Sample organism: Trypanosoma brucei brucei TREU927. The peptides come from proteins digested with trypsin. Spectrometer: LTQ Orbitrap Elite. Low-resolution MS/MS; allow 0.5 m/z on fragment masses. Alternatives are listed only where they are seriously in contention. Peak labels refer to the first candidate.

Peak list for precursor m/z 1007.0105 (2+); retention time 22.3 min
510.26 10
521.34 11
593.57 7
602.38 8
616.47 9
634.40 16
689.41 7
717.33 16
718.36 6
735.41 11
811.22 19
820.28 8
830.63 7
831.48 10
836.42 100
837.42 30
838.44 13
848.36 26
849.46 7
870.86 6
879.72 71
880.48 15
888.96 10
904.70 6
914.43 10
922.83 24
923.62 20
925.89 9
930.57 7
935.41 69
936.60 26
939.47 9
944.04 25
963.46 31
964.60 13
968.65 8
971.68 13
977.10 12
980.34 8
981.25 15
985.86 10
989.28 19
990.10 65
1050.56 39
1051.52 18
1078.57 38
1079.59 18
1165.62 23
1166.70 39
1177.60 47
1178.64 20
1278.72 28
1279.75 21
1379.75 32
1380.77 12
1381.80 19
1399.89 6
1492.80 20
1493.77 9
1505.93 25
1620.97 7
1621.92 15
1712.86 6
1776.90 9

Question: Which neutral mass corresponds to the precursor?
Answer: 2012.006 Da [(m/z − 1.00728) × 2].

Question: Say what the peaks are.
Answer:
521.34,b(6)
602.38,y(5)
616.47,b(7)-18
634.40,b(7)
717.33,b(8)-18
735.41,b(8)
811.22,y(15)^2+
830.63,b(9)-18
836.42,y(7)
837.42,y(7) isotope
848.36,b(9)
849.46,b(9) isotope
879.72,y(16)^2+
935.41,y(8)
936.60,y(8) isotope
963.46,b(10)
964.60,b(10) isotope
971.68,y(18)^2+
1050.56,y(9)
1051.52,y(9) isotope
1078.57,b(11)
1079.59,b(11) isotope
1165.62,y(10)
1177.60,b(12)
1178.64,b(12) isotope
1278.72,y(11)
1279.75,y(11) isotope
1379.75,y(12)
1380.77,y(12) isotope
1492.80,y(13)
1493.77,y(13) isotope
1620.97,y(15)

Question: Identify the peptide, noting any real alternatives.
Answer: APSHGALTLDDVPHQEAVR - 99%

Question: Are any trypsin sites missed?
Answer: No missed cleavages.

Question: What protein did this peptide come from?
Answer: Uncharacterized protein (Tb10.70.7650, Q38CI0), residues 264 to 282.